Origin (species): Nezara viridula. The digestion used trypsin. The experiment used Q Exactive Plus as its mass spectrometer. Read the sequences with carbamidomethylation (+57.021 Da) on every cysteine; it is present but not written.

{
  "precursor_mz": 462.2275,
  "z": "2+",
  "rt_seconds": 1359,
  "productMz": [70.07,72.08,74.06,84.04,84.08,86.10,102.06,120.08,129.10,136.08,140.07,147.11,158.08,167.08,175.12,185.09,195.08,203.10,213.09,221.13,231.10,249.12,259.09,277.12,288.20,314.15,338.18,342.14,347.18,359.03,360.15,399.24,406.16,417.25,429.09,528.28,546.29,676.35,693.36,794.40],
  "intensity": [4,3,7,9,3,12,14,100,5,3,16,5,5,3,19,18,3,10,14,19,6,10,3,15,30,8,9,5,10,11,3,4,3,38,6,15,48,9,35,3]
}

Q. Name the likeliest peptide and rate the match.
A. ETFEELR [firm]

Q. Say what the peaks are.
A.
175.12: y(1)
288.20: y(2)
417.25: y(3)
546.29: y(4)
693.36: y(5)
347.18: y(5)^2
794.40: y(6)
231.10: b(2)
399.24: y(3)-H2O
528.28: y(4)-H2O
338.18: y(5)-H2O^2
213.09: b(2)-H2O
360.15: b(3)-H2O
102.06: a(1)
203.10: a(2)
221.13: internal-TF-CO
249.12: internal-TF
259.09: internal-EE
277.12: internal-FE
406.16: internal-FEE
74.06: imm. T
84.04: imm. E-H2O
86.10: imm. L/I
120.08: imm. F

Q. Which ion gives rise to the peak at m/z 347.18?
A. m/z 347.18 = y(5)^2; the last 5 residues (FEELR), charge 2+.

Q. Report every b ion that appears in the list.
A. b2.

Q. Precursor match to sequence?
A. Taking 462.2271 as the calculated m/z, the error equals +0.9 ppm.